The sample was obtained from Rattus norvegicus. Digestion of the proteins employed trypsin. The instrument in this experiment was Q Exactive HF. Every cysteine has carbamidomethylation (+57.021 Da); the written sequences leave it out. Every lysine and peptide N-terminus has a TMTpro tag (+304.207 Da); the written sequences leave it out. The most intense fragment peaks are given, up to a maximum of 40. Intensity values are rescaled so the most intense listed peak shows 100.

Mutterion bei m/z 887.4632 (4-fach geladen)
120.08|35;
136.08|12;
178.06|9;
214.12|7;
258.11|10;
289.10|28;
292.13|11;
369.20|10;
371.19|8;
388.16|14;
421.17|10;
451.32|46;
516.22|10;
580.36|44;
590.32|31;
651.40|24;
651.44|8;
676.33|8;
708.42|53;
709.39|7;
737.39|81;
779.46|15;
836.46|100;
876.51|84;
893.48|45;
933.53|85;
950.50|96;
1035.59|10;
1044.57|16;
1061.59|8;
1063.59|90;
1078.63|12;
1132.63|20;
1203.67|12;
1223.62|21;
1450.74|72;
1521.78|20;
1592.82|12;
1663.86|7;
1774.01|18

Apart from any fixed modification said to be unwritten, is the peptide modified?
The answer is no.

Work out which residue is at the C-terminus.
Lysine, i.e. K.

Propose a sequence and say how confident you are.
GGNGFVGGLCQVAAAYQELFAAQGPAGAEK [0.99]

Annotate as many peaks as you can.
120.08 imm. F; 136.08 imm. Y; 214.12 VGG internal; 258.11 QE internal; 289.10 CQ internal; 292.13 YQ internal; 371.19 QEL internal; 388.16 CQV internal; 421.17 YQE internal; 451.32 y1; 580.36 y2; 590.32 b4; 651.40 y3; 708.42 y4; 737.39 b5; 779.46 y5; 836.46 b6; 876.51 y6; 893.48 b7; 933.53 y7; 950.50 b8; 1035.59 a9; 1044.57 y8-NH3; 1061.59 y8; 1063.59 b9; 1132.63 y9; 1203.67 y10; 1223.62 b10; 1450.74 b12; 1521.78 b13; 1592.82 b14; 1663.86 b15

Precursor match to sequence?
theoretical_mz=887.4628; error=+0.4 ppm.